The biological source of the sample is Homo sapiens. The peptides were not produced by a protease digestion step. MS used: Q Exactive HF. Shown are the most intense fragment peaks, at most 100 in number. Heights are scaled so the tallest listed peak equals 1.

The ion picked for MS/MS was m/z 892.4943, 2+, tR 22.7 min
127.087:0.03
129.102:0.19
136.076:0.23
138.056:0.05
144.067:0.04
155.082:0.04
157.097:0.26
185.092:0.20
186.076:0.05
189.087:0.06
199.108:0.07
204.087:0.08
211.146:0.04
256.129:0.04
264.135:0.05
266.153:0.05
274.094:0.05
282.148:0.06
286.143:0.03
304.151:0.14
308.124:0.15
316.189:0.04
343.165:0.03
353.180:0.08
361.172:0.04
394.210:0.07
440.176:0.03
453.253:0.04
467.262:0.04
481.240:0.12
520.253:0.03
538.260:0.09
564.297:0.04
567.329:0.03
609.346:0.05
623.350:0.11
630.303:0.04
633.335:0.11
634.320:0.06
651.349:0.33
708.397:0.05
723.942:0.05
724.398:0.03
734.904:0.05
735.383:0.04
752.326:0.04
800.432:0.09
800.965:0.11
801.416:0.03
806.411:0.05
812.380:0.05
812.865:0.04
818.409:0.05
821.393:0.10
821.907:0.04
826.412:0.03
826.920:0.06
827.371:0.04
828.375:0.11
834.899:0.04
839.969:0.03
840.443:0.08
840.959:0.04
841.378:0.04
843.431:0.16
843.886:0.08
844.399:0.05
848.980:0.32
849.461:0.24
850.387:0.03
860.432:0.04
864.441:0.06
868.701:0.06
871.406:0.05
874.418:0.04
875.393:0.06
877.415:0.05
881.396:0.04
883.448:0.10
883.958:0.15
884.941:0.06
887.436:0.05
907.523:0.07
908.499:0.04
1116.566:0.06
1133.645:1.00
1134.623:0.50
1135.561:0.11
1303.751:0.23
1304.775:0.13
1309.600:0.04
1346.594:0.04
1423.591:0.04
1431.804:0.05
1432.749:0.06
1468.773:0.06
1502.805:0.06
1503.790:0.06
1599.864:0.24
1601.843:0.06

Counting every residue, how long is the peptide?
It has 17 residues.

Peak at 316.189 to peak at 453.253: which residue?
Spacing 137.064 -> histidine (H), residue mass 137.059.

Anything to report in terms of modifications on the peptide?
No reportable modification.

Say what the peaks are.
- a2, 157.097
- b2, 185.092
- b3-H2O, 264.135
- b3, 282.148
- y3, 316.189
- b4, 353.180
- internal PPAQ, 394.210
- y4, 453.253
- internal PAQGI, 467.262
- b5, 481.240
- b6-H2O, 520.253
- b6, 538.260
- y10++, 567.329
- y5, 609.346
- a7, 623.350
- b7-H2O, 633.335
- b7-NH3, 634.320
- b7, 651.349
- b14++, 734.904
- b16++, 839.969
- y16++, 848.980
- b9-NH3, 860.432
- y10, 1133.645
- y12, 1303.751
- y13, 1431.804
- b14, 1468.773

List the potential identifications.
SPPAQGIPEAKVRHPLS (high)